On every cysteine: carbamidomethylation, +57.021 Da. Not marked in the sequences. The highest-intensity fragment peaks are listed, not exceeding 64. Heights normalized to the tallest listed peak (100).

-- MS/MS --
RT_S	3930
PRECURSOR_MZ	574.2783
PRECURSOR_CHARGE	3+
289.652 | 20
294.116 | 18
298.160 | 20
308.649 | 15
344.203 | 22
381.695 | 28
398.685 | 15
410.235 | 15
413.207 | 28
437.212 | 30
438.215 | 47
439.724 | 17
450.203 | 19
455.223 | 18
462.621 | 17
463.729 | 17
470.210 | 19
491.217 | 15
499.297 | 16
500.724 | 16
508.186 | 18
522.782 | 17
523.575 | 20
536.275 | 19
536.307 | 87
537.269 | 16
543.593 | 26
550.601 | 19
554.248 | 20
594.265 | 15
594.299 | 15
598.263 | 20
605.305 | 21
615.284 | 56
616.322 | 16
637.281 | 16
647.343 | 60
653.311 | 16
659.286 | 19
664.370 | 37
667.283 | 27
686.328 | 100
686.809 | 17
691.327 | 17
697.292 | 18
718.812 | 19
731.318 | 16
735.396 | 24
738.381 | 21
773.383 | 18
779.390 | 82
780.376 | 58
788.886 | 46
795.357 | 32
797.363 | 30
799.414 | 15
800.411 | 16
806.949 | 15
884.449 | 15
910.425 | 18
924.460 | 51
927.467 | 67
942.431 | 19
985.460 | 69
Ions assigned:
y4	536.307
y5	664.370
y6	779.390
y7^2+	463.729
y13^2+	788.886
b8	795.357
b9	942.431
b13^2+	731.318
y5-NH3	647.343
y7-NH3^2+	455.223
y13-NH3^2+	780.376
GLHE internal	437.212
EVDF internal	491.217
First choice: GSGLHEVDFDQFEIK - 0.90
Mods: none | Theoretical neutral mass: 1719.8104 Da | Share of listed intensity explained: 29% | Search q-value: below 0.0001 | Neutral mass: 1719.813 Da | Residues whose order the peaks leave open: G1-S2, G3-D8, F12-E13, I14-K15

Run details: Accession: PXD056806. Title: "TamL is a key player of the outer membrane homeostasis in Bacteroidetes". Sample species: Flavobacterium johnsoniae. Sample conditions: medium: CYE medium. The digestion used trypsin. The data come from timsTOF Pro.